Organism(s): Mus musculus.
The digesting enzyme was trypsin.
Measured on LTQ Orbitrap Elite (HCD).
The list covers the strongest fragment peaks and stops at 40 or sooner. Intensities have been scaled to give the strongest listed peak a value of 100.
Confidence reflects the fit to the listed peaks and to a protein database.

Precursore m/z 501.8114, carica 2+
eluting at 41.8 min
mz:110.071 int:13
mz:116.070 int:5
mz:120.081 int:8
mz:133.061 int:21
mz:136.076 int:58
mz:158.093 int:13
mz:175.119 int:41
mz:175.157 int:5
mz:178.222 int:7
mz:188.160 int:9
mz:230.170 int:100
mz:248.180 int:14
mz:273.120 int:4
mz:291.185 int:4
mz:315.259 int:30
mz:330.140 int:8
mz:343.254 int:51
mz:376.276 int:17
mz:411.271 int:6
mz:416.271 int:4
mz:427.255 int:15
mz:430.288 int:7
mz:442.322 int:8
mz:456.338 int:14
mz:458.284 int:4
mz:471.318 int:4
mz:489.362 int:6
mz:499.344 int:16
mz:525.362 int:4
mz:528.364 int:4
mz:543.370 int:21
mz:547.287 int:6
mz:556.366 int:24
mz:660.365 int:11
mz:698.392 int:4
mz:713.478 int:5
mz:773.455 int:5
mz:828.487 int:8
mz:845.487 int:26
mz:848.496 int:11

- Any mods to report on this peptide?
  Reportable modification: yes; a TMT 6/10/11-plex tag on the N-terminus.

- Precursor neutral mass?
  The neutral mass is 1001.608 Da, from (m/z − 1.00728) × 2.

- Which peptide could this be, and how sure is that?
  (+229.16)-LLSLGDR (confidence 0.99)

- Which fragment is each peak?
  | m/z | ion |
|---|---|
| 158.093 | y1-17 |
| 175.119 | y1 |
| 230.170 | whole tag |
| 273.120 | y2-17 |
| 315.259 | a1 |
| 330.140 | y3-17 |
| 343.254 | b1 |
| 456.338 | b2 |
| 525.362 | b3-18 |
| 543.370 | b3 |
| 547.287 | y5 |
| 660.365 | y6 |
| 713.478 | b5 |